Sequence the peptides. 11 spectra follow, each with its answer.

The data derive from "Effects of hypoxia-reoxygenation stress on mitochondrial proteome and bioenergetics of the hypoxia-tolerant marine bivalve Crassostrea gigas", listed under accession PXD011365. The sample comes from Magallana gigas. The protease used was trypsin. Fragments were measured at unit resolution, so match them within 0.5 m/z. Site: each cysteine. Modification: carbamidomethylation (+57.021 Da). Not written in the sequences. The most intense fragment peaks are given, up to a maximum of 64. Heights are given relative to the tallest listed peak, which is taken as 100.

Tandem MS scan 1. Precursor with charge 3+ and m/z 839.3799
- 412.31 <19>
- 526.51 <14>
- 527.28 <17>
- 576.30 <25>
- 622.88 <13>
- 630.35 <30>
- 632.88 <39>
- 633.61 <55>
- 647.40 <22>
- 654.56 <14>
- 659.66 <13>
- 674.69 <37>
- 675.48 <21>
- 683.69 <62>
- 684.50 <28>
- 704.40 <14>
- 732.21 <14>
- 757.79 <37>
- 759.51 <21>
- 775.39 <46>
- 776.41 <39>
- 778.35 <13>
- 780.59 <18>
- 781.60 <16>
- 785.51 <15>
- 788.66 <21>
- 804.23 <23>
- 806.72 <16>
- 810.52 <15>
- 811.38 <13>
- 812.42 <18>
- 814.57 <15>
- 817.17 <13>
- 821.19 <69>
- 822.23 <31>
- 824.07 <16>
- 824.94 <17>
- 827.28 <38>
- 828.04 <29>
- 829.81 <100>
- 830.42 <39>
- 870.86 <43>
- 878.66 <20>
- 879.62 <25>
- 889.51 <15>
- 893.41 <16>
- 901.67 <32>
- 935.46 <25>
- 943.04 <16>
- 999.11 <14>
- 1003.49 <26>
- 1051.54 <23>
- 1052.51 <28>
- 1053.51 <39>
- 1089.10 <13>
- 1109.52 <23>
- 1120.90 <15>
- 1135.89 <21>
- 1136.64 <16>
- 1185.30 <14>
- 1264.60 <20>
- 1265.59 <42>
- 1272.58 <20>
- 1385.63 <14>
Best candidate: SANSDQFDMLYIQNIEAGNEEK
Confidence in the match: 0.90
Other possibilities: -
Calculated mass: 2515.1173 Da
Precursor mass error: +0.2 ppm
Intensity explained: 19%
Fragment ions:
m/z 576.30: y5
m/z 622.88: y11²⁺
m/z 647.40: y6
m/z 704.40: y12²⁺
m/z 757.79: b13²⁺
m/z 814.57: b14²⁺
m/z 870.86: b15²⁺
m/z 889.51: y8
m/z 935.46: b16²⁺
m/z 1003.49: y9
m/z 1109.52: b10
m/z 1120.90: b20²⁺
m/z 1272.58: b11
m/z 1385.63: b12

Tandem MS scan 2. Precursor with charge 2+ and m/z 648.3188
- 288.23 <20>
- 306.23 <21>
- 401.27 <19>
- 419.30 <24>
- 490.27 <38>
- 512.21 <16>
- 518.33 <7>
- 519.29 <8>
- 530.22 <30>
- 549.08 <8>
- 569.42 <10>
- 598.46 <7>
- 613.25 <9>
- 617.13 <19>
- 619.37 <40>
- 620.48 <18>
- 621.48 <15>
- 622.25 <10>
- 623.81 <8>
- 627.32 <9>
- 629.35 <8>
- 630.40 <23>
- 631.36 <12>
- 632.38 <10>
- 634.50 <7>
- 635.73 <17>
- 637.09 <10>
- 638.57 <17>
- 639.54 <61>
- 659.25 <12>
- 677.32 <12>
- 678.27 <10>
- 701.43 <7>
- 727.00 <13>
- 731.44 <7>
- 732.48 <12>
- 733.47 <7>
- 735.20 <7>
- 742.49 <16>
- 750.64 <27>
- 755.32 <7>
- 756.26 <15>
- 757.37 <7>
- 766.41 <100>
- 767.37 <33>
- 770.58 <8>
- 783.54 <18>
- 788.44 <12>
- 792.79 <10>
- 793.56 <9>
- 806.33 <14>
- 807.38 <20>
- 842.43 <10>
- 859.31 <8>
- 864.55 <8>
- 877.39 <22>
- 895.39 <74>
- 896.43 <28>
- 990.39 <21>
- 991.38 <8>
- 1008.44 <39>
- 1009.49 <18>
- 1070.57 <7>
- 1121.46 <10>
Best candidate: TGELEFEALMR
Confidence in the match: 0.99
Other possibilities: -
Calculated mass: 1294.6227 Da
Precursor mass error: +0.2 ppm
Intensity explained: 62%
Fragment ions:
m/z 288.23: b3
m/z 306.23: y2
m/z 401.27: b4 or y3-H2O
m/z 419.30: y3
m/z 490.27: y4
m/z 512.21: b5-H2O
m/z 530.22: b5
m/z 569.42: y9²⁺
m/z 619.37: y5
m/z 620.48: y5 iso1
m/z 639.54: parent-H2O²⁺
m/z 659.25: b6-H2O
m/z 677.32: b6
m/z 766.41: y6
m/z 767.37: y6 iso1
m/z 788.44: b7-H2O
m/z 806.33: b7
m/z 859.31: b8-H2O
m/z 877.39: b8
m/z 895.39: y7
m/z 896.43: y7 iso1
m/z 990.39: b9
m/z 991.38: b9 iso1
m/z 1008.44: y8
m/z 1009.49: y8 iso1
m/z 1121.46: b10

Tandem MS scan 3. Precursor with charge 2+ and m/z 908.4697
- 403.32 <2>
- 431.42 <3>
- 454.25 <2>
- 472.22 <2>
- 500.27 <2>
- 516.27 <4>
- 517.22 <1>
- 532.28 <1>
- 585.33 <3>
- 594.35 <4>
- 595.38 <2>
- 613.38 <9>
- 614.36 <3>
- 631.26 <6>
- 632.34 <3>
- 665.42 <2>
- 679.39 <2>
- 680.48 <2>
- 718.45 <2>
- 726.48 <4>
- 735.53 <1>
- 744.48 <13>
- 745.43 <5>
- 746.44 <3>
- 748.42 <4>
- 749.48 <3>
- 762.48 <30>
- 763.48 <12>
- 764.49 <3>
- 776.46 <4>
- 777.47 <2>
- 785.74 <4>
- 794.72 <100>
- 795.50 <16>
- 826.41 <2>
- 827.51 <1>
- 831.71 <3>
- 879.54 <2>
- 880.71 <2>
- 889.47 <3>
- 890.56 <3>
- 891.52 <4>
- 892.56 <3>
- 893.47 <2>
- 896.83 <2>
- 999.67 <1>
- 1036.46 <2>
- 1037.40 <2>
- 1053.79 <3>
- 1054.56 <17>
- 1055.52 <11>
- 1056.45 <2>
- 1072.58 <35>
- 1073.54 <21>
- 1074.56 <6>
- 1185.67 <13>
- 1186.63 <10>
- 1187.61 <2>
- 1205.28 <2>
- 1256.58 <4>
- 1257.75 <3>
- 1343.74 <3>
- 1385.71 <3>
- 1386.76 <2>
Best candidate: DIPFSAIYFPAYANVK
Confidence in the match: 0.99
Other possibilities: -
Calculated mass: 1814.9243 Da
Precursor mass error: +0.3 ppm
Intensity explained: 70%
Fragment ions:
m/z 431.42: y4
m/z 594.35: y5
m/z 613.38: b6-H2O
m/z 631.26: b6
m/z 632.34: b6 iso1
m/z 665.42: y6
m/z 726.48: b7-H2O
m/z 744.48: b7 or y7-H2O
m/z 762.48: y7
m/z 763.48: y7 iso1
m/z 794.72: y14²⁺
m/z 879.54: a8
m/z 889.47: b8-H2O
m/z 891.52: y8-H2O
m/z 1036.46: b9-H2O
m/z 1037.40: b9-H2O iso1
m/z 1054.56: b9
m/z 1072.58: y9
m/z 1073.54: y9 iso1
m/z 1185.67: y10
m/z 1186.63: y10 iso1
m/z 1343.74: y12
m/z 1385.71: b12
m/z 1386.76: b12 iso1

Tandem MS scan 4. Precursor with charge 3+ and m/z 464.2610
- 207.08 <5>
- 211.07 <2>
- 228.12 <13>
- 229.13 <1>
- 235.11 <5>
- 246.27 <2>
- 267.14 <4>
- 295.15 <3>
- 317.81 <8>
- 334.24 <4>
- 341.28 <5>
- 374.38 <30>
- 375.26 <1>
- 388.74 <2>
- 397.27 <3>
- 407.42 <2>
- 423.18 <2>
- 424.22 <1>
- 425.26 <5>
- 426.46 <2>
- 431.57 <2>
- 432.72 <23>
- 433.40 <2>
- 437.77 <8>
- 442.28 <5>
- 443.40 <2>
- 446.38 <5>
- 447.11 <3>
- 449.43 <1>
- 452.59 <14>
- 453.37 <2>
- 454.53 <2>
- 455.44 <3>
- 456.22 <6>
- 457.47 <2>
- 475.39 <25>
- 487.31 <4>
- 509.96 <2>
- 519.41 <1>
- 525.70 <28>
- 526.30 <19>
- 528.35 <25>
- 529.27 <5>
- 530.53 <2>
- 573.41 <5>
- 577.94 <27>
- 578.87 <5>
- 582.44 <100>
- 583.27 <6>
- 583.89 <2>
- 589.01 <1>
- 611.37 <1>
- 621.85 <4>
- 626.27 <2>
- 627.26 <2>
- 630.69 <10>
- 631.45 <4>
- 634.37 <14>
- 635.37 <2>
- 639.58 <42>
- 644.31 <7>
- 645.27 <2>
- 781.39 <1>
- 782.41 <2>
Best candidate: INLTSDIPFSKR
Confidence in the match: 0.99
Other possibilities: -
Calculated mass: 1389.7616 Da
Precursor mass error: -0.3 ppm
Intensity explained: 55%
Fragment ions:
m/z 211.07: b2-NH3
m/z 228.12: b2
m/z 317.81: y5²⁺
m/z 341.28: b3
m/z 374.38: y6²⁺
m/z 425.26: b4-NH3
m/z 426.46: b4-NH3 iso1
m/z 442.28: b4
m/z 475.39: y8²⁺
m/z 525.70: y9²⁺
m/z 582.44: y10²⁺
m/z 634.37: y5
m/z 635.37: y5 iso1
m/z 639.58: y11²⁺
m/z 644.31: b6
m/z 645.27: b6 iso1

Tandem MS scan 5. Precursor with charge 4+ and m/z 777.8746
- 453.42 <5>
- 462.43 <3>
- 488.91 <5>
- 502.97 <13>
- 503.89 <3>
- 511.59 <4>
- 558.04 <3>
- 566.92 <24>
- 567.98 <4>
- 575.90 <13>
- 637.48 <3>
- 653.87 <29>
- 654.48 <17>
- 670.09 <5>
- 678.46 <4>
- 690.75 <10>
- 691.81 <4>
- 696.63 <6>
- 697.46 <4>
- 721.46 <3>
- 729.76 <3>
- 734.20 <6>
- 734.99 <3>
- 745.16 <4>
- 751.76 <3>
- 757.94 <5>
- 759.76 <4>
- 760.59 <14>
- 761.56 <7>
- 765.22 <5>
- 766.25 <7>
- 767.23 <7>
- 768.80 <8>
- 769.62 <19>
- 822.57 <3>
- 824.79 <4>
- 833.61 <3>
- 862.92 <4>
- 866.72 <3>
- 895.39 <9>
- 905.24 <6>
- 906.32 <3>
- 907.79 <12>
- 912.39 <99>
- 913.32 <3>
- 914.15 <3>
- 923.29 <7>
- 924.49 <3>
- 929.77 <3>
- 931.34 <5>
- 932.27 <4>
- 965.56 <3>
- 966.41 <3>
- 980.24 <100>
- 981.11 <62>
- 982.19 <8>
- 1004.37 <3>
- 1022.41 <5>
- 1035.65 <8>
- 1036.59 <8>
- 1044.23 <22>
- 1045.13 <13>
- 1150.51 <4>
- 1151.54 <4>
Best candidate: LHEEQGAGTVQPEDVPVEAQCTKEEISK
Confidence in the match: 0.90
Other possibilities: -
Calculated mass: 3107.4717 Da
Precursor mass error: -0.8 ppm
Intensity explained: 33%
Fragment ions:
m/z 502.97: b10-H2O²⁺
m/z 566.92: b11-H2O²⁺
m/z 575.90: b11²⁺
m/z 653.87: y17³⁺
m/z 765.22: b7
m/z 895.39: a9
m/z 980.24: y17²⁺
m/z 1022.41: b10
m/z 1044.23: y18²⁺
m/z 1150.51: b11

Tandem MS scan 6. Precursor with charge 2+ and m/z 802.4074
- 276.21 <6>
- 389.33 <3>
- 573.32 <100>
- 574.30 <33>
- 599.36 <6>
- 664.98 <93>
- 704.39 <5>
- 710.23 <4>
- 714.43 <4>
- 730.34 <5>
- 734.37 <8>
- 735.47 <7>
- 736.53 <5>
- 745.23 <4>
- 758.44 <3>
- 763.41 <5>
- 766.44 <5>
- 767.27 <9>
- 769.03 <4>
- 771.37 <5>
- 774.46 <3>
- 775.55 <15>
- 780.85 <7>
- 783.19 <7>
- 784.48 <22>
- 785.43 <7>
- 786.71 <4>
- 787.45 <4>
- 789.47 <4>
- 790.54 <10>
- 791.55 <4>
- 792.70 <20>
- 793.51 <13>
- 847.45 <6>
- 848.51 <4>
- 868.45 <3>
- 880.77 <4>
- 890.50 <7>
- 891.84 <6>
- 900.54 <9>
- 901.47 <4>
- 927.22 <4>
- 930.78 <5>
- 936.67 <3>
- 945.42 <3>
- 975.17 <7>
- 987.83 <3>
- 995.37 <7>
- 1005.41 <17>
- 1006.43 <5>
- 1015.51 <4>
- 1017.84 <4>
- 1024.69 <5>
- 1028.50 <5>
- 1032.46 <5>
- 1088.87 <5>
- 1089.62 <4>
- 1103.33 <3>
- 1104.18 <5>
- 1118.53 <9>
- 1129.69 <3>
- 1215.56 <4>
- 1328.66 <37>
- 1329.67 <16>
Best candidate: FQPLLDWDTVNQK
Confidence in the match: 0.99
Other possibilities: -
Calculated mass: 1602.8042 Da
Precursor mass error: -2.5 ppm
Intensity explained: 36%
Fragment ions:
m/z 276.21: b2
m/z 389.33: y3
m/z 599.36: b5
m/z 664.98: y11²⁺
m/z 704.39: y6
m/z 714.43: b6
m/z 890.50: y7
m/z 900.54: b7
m/z 901.47: b7 iso1
m/z 1005.41: y8
m/z 1006.43: y8 iso1
m/z 1015.51: b8
m/z 1118.53: y9
m/z 1215.56: b10
m/z 1328.66: y11
m/z 1329.67: b11

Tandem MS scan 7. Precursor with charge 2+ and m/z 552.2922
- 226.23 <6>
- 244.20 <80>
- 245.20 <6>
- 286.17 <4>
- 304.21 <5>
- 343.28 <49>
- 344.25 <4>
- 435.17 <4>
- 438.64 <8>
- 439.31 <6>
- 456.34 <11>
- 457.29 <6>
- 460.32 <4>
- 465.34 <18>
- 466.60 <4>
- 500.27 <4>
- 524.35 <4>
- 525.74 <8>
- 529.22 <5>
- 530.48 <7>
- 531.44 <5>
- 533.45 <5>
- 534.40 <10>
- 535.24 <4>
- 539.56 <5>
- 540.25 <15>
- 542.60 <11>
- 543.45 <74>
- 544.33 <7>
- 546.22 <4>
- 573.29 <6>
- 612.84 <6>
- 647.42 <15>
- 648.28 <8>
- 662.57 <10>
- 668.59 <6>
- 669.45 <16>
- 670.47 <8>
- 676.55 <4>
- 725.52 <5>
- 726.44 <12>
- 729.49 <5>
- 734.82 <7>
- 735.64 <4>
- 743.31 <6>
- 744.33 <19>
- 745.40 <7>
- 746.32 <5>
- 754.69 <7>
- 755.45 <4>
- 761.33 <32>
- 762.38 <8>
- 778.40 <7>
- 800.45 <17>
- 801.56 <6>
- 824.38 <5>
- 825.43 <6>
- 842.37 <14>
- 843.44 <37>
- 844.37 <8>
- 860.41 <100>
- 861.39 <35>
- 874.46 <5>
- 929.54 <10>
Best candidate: SSEMNVLVPK
Confidence in the match: 0.99
Other possibilities: -
Calculated mass: 1102.5692 Da
Precursor mass error: +0.5 ppm
Intensity explained: 70%
Fragment ions:
m/z 226.23: y2-H2O
m/z 244.20: y2
m/z 286.17: b3-H2O
m/z 304.21: b3
m/z 343.28: y3
m/z 435.17: b4
m/z 439.31: y4-NH3
m/z 456.34: y4
m/z 465.34: y8²⁺
m/z 543.45: parent-H2O²⁺
m/z 669.45: y6
m/z 670.47: y6 iso1
m/z 743.31: b7-H2O
m/z 744.33: b7-NH3
m/z 745.40: b7-NH3 iso1
m/z 761.33: b7
m/z 762.38: b7 iso1
m/z 800.45: y7
m/z 801.56: y7 iso1
m/z 842.37: b8-H2O
m/z 843.44: b8-NH3
m/z 844.37: b8-NH3 iso1
m/z 860.41: b8
m/z 861.39: b8 iso1
m/z 929.54: y8

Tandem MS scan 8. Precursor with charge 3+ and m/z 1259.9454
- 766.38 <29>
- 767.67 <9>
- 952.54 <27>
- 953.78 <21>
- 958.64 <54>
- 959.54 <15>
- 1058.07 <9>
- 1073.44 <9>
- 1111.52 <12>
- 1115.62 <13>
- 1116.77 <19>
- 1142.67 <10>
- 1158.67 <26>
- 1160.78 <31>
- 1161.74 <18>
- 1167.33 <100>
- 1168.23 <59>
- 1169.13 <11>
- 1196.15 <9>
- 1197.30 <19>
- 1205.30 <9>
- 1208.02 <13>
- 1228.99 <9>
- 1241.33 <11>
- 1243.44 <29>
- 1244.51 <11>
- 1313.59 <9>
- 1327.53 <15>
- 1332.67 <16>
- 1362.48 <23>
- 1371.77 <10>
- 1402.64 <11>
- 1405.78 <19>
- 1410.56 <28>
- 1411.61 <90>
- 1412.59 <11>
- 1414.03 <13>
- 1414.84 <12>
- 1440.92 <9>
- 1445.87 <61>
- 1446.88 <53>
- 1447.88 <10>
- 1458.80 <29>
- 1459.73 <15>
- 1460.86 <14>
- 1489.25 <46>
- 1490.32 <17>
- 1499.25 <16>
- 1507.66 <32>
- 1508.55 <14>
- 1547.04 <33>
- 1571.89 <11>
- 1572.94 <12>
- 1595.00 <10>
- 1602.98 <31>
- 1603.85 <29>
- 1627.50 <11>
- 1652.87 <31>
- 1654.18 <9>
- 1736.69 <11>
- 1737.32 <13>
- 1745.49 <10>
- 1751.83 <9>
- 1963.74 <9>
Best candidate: TAQSSVIDRPPPPVPGTDEFDISQQYWYQSVNR
Confidence in the match: 0.90
Other possibilities: -
Calculated mass: 3776.8071 Da
Precursor mass error: +1.9 ppm
Intensity explained: 42%
Fragment ions:
m/z 766.38: y6
m/z 952.54: y7
m/z 958.64: b9
m/z 959.54: b9 iso1
m/z 1115.62: y8
m/z 1160.78: b22²⁺
m/z 1167.33: y19²⁺
m/z 1243.44: y9
m/z 1244.51: y9 iso1
m/z 1313.59: y22²⁺
m/z 1362.48: y23²⁺
m/z 1371.77: y10
m/z 1414.03: b26²⁺
m/z 1445.87: b14
m/z 1446.88: b14 iso1
m/z 1458.80: y11
m/z 1459.73: y11 iso1
m/z 1571.89: y12
m/z 1572.94: y12 iso1
m/z 1602.98: y27²⁺
m/z 1745.49: b31²⁺

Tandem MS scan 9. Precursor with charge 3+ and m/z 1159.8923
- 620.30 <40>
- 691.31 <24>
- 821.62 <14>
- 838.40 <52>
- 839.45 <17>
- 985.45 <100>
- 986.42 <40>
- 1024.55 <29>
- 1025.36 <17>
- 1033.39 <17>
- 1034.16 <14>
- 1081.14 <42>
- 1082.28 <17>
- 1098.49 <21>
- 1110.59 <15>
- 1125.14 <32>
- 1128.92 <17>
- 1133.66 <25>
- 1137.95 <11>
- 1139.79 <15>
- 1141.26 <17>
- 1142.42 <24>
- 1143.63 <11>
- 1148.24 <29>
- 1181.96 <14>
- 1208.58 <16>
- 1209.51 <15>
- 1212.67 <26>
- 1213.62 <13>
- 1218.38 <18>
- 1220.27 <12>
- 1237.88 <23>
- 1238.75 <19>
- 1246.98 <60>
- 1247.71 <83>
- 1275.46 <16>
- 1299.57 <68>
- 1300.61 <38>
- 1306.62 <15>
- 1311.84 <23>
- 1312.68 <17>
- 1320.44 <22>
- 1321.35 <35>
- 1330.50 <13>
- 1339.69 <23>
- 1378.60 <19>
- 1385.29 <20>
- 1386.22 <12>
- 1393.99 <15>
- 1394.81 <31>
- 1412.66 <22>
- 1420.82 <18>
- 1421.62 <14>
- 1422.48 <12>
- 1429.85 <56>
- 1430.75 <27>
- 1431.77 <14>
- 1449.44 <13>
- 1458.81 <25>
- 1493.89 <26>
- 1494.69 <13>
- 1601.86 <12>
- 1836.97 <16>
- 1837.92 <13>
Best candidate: DEGDEAALEILDDTHLVQTISNIFFAGADTTR
Confidence in the match: 0.90
Other possibilities: -
Calculated mass: 3476.6583 Da
Precursor mass error: -0.9 ppm
Intensity explained: 53%
Fragment ions:
m/z 620.30: y6
m/z 691.31: y7
m/z 821.62: y15²⁺
m/z 838.40: y8
m/z 839.45: y8 iso1
m/z 985.45: y9
m/z 986.42: y9 iso1
m/z 1024.55: b19-H2O²⁺
m/z 1033.39: b19²⁺
m/z 1081.14: b20-H2O²⁺
m/z 1098.49: y10
m/z 1133.66: b21²⁺
m/z 1212.67: y11
m/z 1213.62: y11 iso1
m/z 1218.38: y22²⁺
m/z 1246.98: b23²⁺
m/z 1299.57: y12
m/z 1300.61: y12 iso1
m/z 1311.84: b24-H2O²⁺
m/z 1385.29: b25-H2O²⁺
m/z 1412.66: y13
m/z 1420.82: b26-H2O²⁺
m/z 1429.85: b26²⁺
m/z 1493.89: b28²⁺
m/z 1601.86: b30²⁺
m/z 1836.97: y17-NH3 or b17

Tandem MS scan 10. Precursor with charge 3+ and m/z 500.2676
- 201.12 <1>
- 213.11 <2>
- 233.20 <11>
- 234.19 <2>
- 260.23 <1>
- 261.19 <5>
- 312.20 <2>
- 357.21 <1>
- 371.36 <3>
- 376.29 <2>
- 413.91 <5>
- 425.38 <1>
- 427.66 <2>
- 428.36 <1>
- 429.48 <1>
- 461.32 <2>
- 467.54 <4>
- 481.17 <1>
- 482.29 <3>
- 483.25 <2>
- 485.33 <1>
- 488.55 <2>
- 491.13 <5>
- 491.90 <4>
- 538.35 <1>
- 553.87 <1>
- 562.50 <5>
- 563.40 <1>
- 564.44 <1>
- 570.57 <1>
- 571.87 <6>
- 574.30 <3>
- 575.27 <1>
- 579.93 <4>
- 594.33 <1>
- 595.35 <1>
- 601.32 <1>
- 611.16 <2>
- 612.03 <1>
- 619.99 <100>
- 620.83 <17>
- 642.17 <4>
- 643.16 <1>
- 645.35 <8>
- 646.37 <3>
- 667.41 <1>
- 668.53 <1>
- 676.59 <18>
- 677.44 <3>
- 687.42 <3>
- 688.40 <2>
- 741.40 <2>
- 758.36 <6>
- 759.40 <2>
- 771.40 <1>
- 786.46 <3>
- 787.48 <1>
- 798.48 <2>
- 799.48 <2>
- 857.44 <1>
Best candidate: FLDEHVIGQELAK
Confidence in the match: 0.99
Other possibilities: -
Calculated mass: 1497.7827 Da
Precursor mass error: -1.2 ppm
Intensity explained: 59%
Fragment ions:
m/z 233.20: a2
m/z 261.19: b2
m/z 562.50: y10²⁺
m/z 619.99: y11²⁺
m/z 642.17: b5
m/z 643.16: b5 iso1
m/z 645.35: y6
m/z 646.37: y6 iso1
m/z 676.59: y12²⁺
m/z 758.36: y7
m/z 759.40: y7 iso1

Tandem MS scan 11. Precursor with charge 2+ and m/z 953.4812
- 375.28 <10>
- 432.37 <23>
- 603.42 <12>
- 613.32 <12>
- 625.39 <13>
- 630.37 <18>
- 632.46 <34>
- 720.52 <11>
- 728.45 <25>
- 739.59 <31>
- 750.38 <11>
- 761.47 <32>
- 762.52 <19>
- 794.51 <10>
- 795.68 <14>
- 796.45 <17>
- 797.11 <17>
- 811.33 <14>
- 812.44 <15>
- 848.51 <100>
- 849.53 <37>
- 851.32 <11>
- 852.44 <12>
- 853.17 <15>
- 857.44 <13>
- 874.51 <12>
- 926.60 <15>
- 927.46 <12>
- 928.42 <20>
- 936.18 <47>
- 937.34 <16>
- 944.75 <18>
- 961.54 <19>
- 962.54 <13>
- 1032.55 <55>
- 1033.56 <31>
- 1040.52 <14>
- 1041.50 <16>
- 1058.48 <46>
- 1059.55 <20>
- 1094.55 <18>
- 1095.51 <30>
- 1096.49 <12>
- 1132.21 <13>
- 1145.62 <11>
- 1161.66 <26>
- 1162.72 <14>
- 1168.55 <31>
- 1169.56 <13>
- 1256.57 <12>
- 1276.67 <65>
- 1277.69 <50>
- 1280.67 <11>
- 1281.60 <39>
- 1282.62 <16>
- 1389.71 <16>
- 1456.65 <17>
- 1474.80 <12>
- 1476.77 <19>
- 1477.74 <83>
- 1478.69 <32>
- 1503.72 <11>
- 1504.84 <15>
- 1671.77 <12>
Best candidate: SDVTNLDEALSESITIAK
Confidence in the match: 0.99
Other possibilities: -
Calculated mass: 1904.9579 Da
Precursor mass error: -5.3 ppm
Intensity explained: 58%
Fragment ions:
m/z 375.28: a4
m/z 432.37: y4
m/z 613.32: b6-NH3
m/z 630.37: b6
m/z 632.46: y6
m/z 728.45: b7-NH3
m/z 761.47: y7
m/z 762.52: y7 iso1
m/z 848.51: y8
m/z 849.53: y8 iso1
m/z 852.44: y16²⁺
m/z 857.44: b8-NH3
m/z 874.51: b8
m/z 928.42: b9-NH3
m/z 944.75: parent-H2O²⁺
m/z 961.54: y9
m/z 962.54: y9 iso1
m/z 1032.55: y10
m/z 1033.56: y10 iso1
m/z 1040.52: b10-H2O
m/z 1041.50: b10-NH3
m/z 1058.48: b10
m/z 1059.55: b10 iso1
m/z 1145.62: b11
m/z 1161.66: y11
m/z 1162.72: y11 iso1
m/z 1256.57: b12-H2O
m/z 1276.67: y12
m/z 1277.69: y12 iso1
m/z 1389.71: y13
m/z 1456.65: b14-H2O
m/z 1474.80: b14
m/z 1503.72: y14
m/z 1671.77: b16-NH3